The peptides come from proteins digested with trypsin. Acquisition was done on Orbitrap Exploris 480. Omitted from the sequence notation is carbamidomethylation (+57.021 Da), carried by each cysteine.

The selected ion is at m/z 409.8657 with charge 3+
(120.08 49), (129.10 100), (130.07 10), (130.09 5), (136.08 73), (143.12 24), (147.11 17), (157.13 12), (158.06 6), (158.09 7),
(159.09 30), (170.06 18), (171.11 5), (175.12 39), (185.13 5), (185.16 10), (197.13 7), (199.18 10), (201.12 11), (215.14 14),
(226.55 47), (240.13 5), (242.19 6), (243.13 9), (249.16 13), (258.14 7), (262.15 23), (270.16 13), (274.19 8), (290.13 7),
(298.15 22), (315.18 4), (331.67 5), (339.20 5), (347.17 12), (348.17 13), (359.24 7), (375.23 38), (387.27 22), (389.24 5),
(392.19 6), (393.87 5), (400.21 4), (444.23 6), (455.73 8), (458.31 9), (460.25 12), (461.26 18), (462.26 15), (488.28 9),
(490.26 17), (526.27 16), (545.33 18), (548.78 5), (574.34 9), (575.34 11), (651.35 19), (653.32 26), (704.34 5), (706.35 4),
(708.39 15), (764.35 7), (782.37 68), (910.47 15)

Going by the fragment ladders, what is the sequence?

Precursor m/z 409.8657, charge 3+, neutral mass 1226.575 Da.

y series read C-terminus first; origin at water plus a proton (19.018):
y1 175.12: +156.10 = R
y2 262.15: +87.03 = S
y3 375.23: +113.08 = L/I
y4 490.26: +115.03 = D
y5 653.32: +163.06 = Y
y6 782.37: +129.05 = E
y7 910.47: +128.10 = K
Gap from the last y ion to MH+: 317.11 = a gap, perhaps M + W

Result: [gap 317.11]KEYDLSR, incomplete where a mass is shown. Mass does not tell L from I, so L stands for either.

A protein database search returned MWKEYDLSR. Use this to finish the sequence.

317.11 = MW (calculated 317.120)
Its calculated mass is 1226.575 Da, and the precursor gives 1226.575.

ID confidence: 99%
Fragment annotation: 175.12 [y1] | 262.15 [y2] | 375.23 [y3] | 490.26 [y4] | 653.32 [y5] | 782.37 [y6] | 910.47 [y7] | 455.73 [y7^2] | 548.78 [y8^2] | 158.09 [y1-NH3] | 764.35 [y6-H2O] | 290.13 [a2] | 136.08 [immonium Y] | 159.09 [immonium W]